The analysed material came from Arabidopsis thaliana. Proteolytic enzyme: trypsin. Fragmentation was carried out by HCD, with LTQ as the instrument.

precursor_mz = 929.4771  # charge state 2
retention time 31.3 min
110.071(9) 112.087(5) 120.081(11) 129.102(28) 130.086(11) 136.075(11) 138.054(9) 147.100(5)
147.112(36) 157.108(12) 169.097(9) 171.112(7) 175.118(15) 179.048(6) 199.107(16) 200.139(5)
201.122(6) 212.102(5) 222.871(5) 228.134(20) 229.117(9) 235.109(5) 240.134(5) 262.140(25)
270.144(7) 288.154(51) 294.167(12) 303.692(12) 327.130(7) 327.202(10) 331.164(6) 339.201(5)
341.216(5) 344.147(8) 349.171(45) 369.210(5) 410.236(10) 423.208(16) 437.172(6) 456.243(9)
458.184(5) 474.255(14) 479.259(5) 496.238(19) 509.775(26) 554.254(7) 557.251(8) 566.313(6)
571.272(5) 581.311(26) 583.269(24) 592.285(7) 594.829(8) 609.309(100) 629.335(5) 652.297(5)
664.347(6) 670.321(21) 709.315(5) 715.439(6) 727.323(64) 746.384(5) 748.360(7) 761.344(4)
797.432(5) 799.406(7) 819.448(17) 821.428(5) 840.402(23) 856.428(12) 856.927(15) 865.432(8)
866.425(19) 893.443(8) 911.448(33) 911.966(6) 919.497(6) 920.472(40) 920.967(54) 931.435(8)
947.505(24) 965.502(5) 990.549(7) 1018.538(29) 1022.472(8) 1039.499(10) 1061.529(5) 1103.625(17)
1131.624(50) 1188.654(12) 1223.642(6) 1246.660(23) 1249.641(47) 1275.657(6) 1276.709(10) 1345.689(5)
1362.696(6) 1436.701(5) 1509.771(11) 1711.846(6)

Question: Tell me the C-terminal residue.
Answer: Lysine (K)

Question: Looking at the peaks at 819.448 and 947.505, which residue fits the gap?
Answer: Gap of 128.057 observed, consistent with residue mass 128.059 for glutamine (Q).

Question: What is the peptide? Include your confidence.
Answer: RHESVPLQAIGSSFSDK
Certainty: 0.99
Other contenders: none found

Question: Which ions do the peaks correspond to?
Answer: b(5) = 609.31, y(7) = 727.32, p-NH3++ = 920.97, b(10) = 1131.62, y(12) = 1249.64, y(3) = 349.17, p-H2O++ = 920.47, y(1) = 147.11, y(9) = 911.45, b(9) = 1018.54, y(1)-H2O = 129.10, a(5) = 581.31, b(9)++ = 509.78, y(2) = 262.14, b(8) = 947.51, y(5) = 583.27, y(8) = 840.40, y(4) = 496.24, b(7) = 819.45, a(10) = 1103.63, b(3) = 423.21, b(16)++ 13C = 856.93, b(8)++ = 474.26, b(16)++ = 856.43, b(2) = 294.17, b(11) = 1188.65, imm. F = 120.08, b(14) = 1509.77, y(1)-NH3 = 130.09, int. PLQA = 410.24, y(10) = 1039.50, imm. H = 110.07, y(9)-H2O = 893.44, b(11)++ = 594.83, y(10)-NH3 = 1022.47, a(9) = 990.55, b(5)-NH3 = 592.29, int. IG = 171.11, b(16) = 1711.85, b(13) = 1362.70, b(10)++ = 566.31, b(12) = 1275.66, y(3)-H2O = 331.16, y(7)-H2O = 709.32, b(12)-H2O++ = 629.34, imm. R-NH3 = 112.09, y(6)-H2O = 652.30, int. SF = 235.11, b(14)-H2O++ = 746.38, int. PLQ = 339.20, b(13)-NH3 = 1345.69